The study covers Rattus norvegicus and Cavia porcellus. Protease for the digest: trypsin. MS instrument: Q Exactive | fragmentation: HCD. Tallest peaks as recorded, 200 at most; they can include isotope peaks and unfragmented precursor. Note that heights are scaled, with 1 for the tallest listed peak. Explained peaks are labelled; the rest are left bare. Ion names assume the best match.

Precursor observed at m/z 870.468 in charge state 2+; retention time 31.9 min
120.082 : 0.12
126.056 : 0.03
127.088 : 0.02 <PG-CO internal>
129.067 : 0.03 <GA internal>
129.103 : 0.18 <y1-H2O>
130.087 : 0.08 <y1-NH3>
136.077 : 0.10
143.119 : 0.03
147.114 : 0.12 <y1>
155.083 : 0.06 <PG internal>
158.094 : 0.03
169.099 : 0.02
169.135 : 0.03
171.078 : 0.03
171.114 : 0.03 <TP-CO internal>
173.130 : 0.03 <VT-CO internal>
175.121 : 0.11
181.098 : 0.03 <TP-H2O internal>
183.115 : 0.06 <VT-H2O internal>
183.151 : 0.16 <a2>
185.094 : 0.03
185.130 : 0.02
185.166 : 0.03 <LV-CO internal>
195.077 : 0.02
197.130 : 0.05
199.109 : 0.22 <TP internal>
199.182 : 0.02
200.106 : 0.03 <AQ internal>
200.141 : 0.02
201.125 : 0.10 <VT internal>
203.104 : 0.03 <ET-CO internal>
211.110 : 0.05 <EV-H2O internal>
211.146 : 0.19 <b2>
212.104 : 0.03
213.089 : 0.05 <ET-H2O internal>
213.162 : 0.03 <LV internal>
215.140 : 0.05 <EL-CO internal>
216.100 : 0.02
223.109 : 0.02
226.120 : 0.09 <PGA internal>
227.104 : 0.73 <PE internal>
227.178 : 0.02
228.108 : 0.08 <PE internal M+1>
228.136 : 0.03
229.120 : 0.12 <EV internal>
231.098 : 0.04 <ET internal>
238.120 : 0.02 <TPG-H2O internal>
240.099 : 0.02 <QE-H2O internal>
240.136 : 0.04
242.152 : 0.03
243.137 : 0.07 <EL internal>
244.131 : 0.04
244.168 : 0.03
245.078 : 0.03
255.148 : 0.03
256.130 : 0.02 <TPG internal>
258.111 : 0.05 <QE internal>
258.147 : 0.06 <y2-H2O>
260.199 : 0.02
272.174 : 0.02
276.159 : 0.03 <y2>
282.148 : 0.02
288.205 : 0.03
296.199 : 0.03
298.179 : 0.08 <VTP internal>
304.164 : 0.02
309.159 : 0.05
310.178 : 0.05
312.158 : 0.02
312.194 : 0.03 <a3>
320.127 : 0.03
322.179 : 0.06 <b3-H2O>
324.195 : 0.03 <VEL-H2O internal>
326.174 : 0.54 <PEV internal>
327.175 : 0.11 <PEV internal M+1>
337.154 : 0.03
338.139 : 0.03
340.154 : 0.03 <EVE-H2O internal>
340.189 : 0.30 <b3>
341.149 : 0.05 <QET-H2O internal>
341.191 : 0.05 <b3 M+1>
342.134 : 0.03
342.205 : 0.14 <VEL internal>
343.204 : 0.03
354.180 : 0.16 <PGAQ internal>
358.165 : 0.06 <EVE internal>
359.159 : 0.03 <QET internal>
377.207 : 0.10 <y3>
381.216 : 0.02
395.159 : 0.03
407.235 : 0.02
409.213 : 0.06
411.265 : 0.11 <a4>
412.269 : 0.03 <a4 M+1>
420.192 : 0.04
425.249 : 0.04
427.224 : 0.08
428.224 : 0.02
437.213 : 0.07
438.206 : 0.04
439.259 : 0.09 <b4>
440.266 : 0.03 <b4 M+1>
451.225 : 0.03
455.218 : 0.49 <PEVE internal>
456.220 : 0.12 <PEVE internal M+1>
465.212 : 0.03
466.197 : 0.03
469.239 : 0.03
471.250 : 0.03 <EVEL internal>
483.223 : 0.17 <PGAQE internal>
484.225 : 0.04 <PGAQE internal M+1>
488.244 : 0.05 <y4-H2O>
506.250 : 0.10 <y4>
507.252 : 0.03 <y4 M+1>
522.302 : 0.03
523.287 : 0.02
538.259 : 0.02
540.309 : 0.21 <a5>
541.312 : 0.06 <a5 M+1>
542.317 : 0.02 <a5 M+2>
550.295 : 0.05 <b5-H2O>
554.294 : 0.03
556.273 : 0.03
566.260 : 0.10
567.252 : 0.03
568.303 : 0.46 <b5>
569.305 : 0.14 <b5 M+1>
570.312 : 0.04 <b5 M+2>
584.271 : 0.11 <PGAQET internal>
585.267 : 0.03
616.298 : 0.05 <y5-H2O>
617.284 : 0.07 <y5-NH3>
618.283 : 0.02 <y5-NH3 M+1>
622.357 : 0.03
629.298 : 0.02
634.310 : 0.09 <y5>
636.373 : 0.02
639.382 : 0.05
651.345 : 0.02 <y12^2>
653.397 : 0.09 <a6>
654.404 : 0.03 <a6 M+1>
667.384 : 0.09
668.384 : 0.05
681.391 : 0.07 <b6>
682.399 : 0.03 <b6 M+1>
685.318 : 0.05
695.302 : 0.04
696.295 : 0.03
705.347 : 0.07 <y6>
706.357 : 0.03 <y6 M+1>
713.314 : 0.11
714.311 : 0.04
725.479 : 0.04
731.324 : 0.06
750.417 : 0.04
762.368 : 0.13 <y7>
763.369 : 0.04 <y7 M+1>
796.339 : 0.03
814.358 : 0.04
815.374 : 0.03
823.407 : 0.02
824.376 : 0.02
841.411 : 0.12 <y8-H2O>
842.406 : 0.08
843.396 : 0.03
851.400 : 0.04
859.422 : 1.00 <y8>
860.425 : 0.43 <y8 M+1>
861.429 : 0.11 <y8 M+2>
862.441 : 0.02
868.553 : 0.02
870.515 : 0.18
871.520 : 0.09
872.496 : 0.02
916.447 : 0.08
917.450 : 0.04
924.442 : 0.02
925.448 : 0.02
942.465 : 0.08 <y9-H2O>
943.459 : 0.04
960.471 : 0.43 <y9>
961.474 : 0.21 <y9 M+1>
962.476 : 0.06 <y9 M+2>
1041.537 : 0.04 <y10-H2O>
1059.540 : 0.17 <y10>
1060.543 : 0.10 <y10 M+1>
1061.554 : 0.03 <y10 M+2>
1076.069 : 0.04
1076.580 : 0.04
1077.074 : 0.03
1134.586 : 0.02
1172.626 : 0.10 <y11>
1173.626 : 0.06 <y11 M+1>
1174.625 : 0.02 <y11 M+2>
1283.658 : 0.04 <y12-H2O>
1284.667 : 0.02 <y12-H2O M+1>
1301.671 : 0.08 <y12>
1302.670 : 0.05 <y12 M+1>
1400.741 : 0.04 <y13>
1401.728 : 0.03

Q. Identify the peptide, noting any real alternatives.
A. IPEVELVTPGAQETEK (very high)

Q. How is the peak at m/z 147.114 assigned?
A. The peak at m/z 147.114 comes from y1, that is, the last residue (K), charge 1+.

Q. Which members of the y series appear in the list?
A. y1, y2, y3, y4, y5, y6, y7, y8, y9, y10, y11, y12 and y13.

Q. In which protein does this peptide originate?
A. Periaxin (Prx, Q63425, Rattus norvegicus), residues 1034 to 1049.

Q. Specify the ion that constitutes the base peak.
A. The peak at m/z 859.422 comes from y8, that is, the last 8 residues (PGAQETEK), charge 1+.